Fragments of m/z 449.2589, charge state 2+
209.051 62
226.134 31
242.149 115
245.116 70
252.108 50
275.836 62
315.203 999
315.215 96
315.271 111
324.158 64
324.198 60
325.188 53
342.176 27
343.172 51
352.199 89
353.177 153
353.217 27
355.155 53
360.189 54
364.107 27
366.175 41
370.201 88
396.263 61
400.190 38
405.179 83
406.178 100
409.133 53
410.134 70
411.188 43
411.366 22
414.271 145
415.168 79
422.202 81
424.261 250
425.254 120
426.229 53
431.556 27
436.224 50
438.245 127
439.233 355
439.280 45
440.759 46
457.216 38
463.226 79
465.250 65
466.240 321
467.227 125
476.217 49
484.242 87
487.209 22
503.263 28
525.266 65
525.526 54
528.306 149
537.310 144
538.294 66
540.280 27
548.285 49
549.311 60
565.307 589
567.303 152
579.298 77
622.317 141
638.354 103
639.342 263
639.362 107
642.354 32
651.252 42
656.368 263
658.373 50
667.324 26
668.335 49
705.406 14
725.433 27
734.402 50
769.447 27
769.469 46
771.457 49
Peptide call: QLQNVPAK
Reliability: 99%
Modifications: none
Molecular formula: C39H68N12O12
Calculated monoisotopic mass: 896.5080 Da
Intensity explained: 44%
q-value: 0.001
Precursor neutral mass: 896.503 Da
Order not fixed by the main ion series: P6-K8
Peak labels:
y3 315.203
y4 414.271
y5 528.306
y6 656.368
y7 769.447
b2 242.149
b3 370.201
b4 484.242
y6-NH3 639.342
b3-H2O 352.199
b3-NH3 353.177
b4-H2O 466.240
b4-NH3 467.227
b5-H2O 565.307
internal-QNV 342.176

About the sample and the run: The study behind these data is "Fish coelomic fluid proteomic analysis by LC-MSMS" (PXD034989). Digestion was done with trypsin. Run on timsTOF Pro.